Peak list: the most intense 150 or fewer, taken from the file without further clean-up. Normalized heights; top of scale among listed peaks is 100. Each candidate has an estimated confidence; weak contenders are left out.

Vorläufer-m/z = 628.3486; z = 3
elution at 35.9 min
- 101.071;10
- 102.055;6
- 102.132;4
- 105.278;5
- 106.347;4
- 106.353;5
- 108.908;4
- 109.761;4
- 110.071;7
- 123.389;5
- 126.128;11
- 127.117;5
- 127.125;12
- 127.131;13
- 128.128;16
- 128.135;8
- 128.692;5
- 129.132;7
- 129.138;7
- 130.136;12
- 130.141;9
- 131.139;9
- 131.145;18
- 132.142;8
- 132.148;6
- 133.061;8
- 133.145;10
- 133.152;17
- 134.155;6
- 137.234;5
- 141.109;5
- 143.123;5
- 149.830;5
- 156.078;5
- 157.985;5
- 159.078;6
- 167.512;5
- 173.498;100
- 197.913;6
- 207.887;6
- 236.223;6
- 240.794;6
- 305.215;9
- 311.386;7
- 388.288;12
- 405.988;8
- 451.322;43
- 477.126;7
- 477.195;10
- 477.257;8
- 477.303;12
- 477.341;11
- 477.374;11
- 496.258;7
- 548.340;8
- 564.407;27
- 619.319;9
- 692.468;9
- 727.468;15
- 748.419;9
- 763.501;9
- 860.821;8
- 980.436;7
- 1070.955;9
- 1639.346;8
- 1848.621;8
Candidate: K(tmtpro)DAEDQEAQLK(tmtpro) [0.85] or (tmtpro)-KDAEDQEAQLK(tmtpro) [0.10]
Calculated monoisotopic mass: 1882.0293 Da; Precursor mass error: -2.8 ppm; Intensity explained: 45%; Cleavages seen: 7 of 10; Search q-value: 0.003; Precursor neutral mass: 1882.024 Da
Matched peaks, assuming the first: 101.07 -> imm Q; 102.06 -> imm E; 126.13 -> reporter; 127.13 -> reporter; 127.13 -> reporter; 128.13 -> reporter; 128.14 -> reporter; 129.13 -> reporter; 129.14 -> reporter; 130.14 -> reporter; 130.14 -> reporter; 131.14 -> reporter; 131.15 -> reporter; 132.14 -> reporter; 132.15 -> reporter; 133.15 -> reporter; 133.15 -> reporter; 134.16 -> reporter; 305.22 -> cleaved tag; 451.32 -> y1; 496.26 -> b6(2+); 548.34 -> b2; 564.41 -> y2; 692.47 -> y3; 748.42 -> b4; 763.50 -> y4

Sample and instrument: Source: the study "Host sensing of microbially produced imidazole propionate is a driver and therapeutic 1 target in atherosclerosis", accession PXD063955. The sample was sourced from Mus musculus. Proteins were cut into peptides with trypsin. Note that the data were acquired on Orbitrap Fusion with HCD fragmentation.